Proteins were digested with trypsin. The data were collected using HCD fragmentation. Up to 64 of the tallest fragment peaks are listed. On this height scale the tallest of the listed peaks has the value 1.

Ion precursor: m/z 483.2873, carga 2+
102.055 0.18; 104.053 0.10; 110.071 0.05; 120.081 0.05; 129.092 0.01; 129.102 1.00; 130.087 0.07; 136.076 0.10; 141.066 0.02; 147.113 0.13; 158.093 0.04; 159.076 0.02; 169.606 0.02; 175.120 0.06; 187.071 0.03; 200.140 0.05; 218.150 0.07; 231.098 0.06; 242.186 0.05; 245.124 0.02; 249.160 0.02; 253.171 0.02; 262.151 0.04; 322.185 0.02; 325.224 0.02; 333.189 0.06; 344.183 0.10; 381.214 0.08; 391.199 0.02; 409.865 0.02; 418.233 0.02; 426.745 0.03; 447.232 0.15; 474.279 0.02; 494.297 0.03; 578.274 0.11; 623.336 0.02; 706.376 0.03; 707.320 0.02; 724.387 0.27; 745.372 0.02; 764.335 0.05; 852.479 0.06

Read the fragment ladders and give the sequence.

The uncharged mass of the precursor at m/z 483.2873 (2+) is 964.560 Da.

y ions, from the C-terminus, starting at water plus a proton (19.018):
y1 147.113: +128.095 = K
y2 218.150: +71.037 = A
y3 381.214: +163.064 = Y
y4 494.297: +113.083 = L/I
y5 623.336: +129.039 = E
y6 724.387: +101.051 = T
y7 852.479: +128.092 = K
Step from the last y ion to MH+: 113.09 = L/I

Record: peptide LKTELYAK, matched; mass 964.559 Da, calculated. The mass differences alone cannot distinguish L from I.

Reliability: 99%
Matched peaks: 147.113 = y1 | 218.150 = y2 | 381.214 = y3 | 494.297 = y4 | 623.336 = y5 | 724.387 = y6 | 852.479 = y7 | 426.745 = y7++ | 242.186 = b2 | 129.102 = y1-H2O | 130.087 = y1-NH3 | 200.140 = y2-H2O | 706.376 = y6-H2O | 418.233 = y7-NH3++ | 325.224 = b3-H2O | 474.279 = precursor-H2O++ | 344.183 = int. TEL | 102.055 = immonium E | 136.076 = immonium Y